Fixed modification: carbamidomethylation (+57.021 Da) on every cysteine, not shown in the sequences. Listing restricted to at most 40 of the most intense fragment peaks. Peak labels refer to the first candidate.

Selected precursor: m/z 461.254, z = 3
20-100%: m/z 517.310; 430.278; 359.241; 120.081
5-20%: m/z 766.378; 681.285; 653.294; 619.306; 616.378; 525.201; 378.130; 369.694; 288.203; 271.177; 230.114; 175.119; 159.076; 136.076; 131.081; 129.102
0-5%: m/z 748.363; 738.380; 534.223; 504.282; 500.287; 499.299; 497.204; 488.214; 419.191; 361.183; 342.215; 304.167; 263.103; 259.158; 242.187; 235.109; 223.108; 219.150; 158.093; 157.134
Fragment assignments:
y1 175.119
y2 288.203
y3 359.241
y4 430.278
y5 517.310
y5++ 259.158
y6 616.378
b2 242.187
b4 504.282
b5 619.306
b6 766.378
y1-NH3 158.093
y2-NH3 271.177
y3-NH3 342.215
y5-H2O 499.299
y5-NH3 500.287
b6-H2O 748.363
a6 738.380
SA-CO internal 131.081
SA internal 159.076
SAA internal 230.114
FD-CO internal 235.109
FD internal 263.103
FDD internal 378.130
FDDF internal 525.201
immonium F 120.081
Call: IKFDDFVSAAIR (98%)
Modifications: none
Backbone bonds with an ion: 9 of 11
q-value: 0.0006
Measured neutral mass: 1380.740 Da

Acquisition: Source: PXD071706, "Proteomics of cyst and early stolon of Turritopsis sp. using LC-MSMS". Sample details: organism: Turritopsis sp; material: cyst; treatment: mechanical injury. Proteins were subjected to digestion with trypsin. Instrument: LTQ Orbitrap (fragmentation by HCD).